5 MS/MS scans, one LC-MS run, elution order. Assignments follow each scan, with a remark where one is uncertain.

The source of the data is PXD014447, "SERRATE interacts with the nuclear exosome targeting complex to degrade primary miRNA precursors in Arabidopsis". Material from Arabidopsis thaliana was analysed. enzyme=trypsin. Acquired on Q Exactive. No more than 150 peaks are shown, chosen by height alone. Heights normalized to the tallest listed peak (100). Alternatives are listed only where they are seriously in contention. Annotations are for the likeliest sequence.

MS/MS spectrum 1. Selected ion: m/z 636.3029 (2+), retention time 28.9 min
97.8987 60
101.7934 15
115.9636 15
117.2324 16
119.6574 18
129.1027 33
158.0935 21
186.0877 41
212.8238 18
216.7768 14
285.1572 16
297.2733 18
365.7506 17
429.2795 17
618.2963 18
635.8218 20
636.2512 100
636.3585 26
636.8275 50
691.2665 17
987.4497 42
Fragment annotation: 987.4497 (y9); 186.0877 (b2); 285.1572 (b3); 158.0935 (a2)
Top candidate: NAVSTDEHVGSR, tentative

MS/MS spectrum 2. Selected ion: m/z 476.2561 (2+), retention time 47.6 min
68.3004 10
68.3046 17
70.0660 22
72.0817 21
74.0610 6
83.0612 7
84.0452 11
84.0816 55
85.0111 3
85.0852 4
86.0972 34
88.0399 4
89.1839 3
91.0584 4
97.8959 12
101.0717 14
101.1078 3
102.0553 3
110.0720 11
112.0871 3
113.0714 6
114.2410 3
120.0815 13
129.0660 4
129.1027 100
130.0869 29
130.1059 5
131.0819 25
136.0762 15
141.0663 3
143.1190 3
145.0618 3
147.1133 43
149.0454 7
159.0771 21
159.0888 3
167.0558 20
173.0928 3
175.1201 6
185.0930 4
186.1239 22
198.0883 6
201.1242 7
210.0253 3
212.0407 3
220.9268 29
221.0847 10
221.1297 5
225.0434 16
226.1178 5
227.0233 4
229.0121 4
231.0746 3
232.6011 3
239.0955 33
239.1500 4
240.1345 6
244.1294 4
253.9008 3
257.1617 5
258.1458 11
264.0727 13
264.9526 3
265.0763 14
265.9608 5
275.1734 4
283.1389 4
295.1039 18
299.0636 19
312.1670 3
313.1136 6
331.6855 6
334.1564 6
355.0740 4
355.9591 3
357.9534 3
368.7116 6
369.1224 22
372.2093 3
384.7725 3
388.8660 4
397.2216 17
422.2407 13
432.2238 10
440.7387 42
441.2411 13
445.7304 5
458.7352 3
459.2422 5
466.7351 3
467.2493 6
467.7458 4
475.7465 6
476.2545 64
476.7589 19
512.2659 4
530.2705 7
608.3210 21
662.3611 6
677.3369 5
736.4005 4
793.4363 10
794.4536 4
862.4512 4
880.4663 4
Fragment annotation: 147.1133 (y1); 275.1734 (y2); 422.2407 (y3); 608.3210 (y4); 368.7116 (y5²⁺); 793.4363 (y6); 397.2216 (y6²⁺); 880.4663 (y7); 440.7387 (y7²⁺); 159.0771 (b2); 530.2705 (b5); 677.3369 (b6); 129.1027 (y1-H2O); 130.0869 (y1-NH3); 257.1617 (y2-H2O); 258.1458 (y2-NH3); 862.4512 (y7-H2O); 432.2238 (y7-NH3²⁺); 141.0663 (b2-H2O); 198.0883 (b3-H2O); 512.2659 (b5-H2O); 131.0819 (a2); 467.2493 (prec-H2O²⁺); 476.2545 (prec²⁺); 84.0452 (Q-NH3 immonium); 84.0816 (K-NH3 immonium); 101.0717 (Q immonium); 101.1078 (K immonium); 120.0815 (F immonium); 85.0852 (K-NH3 immonium M+1); 130.1059 (y1-H2O M+1); 441.2411 (y7²⁺ M+1); 476.7589 (prec²⁺ M+1)
Top candidate: ASGKWFQK, firm
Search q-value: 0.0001

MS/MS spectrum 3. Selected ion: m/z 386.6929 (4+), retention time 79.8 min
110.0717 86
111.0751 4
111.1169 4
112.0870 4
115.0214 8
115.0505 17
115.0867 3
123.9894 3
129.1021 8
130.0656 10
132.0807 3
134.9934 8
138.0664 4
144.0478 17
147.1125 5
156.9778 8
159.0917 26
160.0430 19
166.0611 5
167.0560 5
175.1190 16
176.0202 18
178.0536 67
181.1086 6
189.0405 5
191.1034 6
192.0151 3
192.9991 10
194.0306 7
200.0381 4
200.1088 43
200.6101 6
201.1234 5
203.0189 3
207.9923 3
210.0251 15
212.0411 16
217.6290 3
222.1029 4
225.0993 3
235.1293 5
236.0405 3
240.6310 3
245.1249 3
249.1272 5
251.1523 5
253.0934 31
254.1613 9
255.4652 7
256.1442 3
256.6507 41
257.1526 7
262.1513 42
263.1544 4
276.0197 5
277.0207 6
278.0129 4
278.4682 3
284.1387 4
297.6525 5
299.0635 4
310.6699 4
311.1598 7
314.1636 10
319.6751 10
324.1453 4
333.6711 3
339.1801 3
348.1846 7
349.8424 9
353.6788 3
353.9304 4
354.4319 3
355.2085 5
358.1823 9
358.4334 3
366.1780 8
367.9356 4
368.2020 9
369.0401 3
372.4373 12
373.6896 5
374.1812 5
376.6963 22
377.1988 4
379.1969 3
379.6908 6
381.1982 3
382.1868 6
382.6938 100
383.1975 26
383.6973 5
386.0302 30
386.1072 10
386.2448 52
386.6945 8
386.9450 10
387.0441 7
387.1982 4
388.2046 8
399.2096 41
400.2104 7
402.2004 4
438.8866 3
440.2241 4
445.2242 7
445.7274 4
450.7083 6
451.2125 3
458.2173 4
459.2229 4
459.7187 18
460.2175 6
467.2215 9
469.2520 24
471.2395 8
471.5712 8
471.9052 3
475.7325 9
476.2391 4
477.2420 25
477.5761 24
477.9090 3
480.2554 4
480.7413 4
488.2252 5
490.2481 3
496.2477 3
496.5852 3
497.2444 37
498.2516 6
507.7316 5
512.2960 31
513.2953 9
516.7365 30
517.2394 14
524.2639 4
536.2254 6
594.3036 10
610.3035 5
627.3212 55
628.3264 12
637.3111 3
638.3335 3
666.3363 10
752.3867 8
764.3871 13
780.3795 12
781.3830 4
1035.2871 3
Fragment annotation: 175.1190 (y1); 262.1513 (y2); 399.2096 (y3); 200.1088 (y3²⁺); 512.2960 (y4); 256.6507 (y4²⁺); 627.3212 (y5); 314.1636 (y5²⁺); 764.3871 (y6); 382.6938 (y6²⁺); 255.4652 (y6³⁺); 475.7325 (y7²⁺); 524.2639 (y8²⁺); 349.8424 (y8³⁺); 477.2420 (y11³⁺); 358.1823 (y11⁴⁺); 496.2477 (y12³⁺); 372.4373 (y12⁴⁺); 115.0505 (b2); 368.2020 (b4); 497.2444 (b5); 249.1272 (b5²⁺); 594.3036 (b6); 297.6525 (b6²⁺); 780.3795 (b7); 459.2229 (b8²⁺); 516.7365 (b9²⁺); 245.1249 (y2-NH3); 381.1982 (y3-H2O); 191.1034 (y3-H2O²⁺); 373.6896 (y6-H2O²⁺); 374.1812 (y6-NH3²⁺); 467.2215 (y7-NH3²⁺); 450.7083 (b8-NH3²⁺); 507.7316 (b9-H2O²⁺); 469.2520 (a5); 752.3867 (a7); 382.1868 (prec-H2O⁴⁺); 386.6945 (prec⁴⁺); 225.0993 (internal-HS); 251.1523 (internal-IH); 253.0934 (internal-HD); 254.1613 (internal-PR); 256.1442 (internal-PW-CO); 284.1387 (internal-PW); 324.1453 (internal-WH); 366.1780 (internal-HDI); 440.2241 (internal-GPRE); 480.2554 (internal-PREP); 536.2254 (internal-PWHD); 666.3363 (internal-PREPW); 110.0717 (H immonium); 112.0870 (R-NH3 immonium); 159.0917 (W immonium); 111.0751 (H immonium M+1); 200.6101 (y3²⁺ M+1); 257.1526 (y4²⁺ M+1); 263.1544 (y2 M+1); 358.4334 (y11⁴⁺ M+1); 383.1975 (y6²⁺ M+1); 383.6973 (y6²⁺ M+2); 386.9450 (prec⁴⁺ M+1); 387.1982 (prec⁴⁺ M+2); 400.2104 (y3 M+1); 451.2125 (b8-NH3²⁺ M+1); 477.5761 (y11³⁺ M+1); 477.9090 (y11³⁺ M+2); 496.5852 (y12³⁺ M+1); 498.2516 (b5 M+1); 513.2953 (y4 M+1); 517.2394 (b9²⁺ M+1); 628.3264 (y5 M+1); 781.3830 (b7 M+1)
Top candidate: GGPREPWHDIHSR, firm
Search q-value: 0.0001

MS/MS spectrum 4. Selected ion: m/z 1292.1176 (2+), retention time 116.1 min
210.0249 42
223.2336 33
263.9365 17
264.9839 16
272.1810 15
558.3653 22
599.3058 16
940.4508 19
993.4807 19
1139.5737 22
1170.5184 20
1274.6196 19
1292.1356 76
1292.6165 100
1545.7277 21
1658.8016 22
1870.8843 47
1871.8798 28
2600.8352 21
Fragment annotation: 940.4508 (y8); 1139.5737 (y10); 1545.7277 (y14); 1658.8016 (y15); 1870.8843 (y17); 599.3058 (b5); 1170.5184 (y21-NH3²⁺); 1871.8798 (y17 M+1)
Top candidate: LLEQDNPDLGYDAAKGEYVDMVK, good
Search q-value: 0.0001

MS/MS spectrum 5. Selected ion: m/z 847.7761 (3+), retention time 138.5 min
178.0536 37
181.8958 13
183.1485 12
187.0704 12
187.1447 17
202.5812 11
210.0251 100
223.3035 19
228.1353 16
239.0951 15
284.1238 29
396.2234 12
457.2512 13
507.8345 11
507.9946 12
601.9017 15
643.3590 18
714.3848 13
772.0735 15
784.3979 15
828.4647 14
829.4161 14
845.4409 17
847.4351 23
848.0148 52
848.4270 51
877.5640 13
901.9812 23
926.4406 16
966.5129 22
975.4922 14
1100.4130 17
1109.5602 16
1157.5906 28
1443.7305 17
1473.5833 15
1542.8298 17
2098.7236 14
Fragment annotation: 845.4409 (y7); 1443.7305 (y12); 1542.8298 (y13); 828.4647 (y14²⁺); 901.9812 (y15²⁺); 966.5129 (y16²⁺); 1157.5906 (y20²⁺); 228.1353 (b2); 396.2234 (b4); 284.1238 (internal-PAD)
Top candidate: INPADVEFIVNELEIEKNVAER, good
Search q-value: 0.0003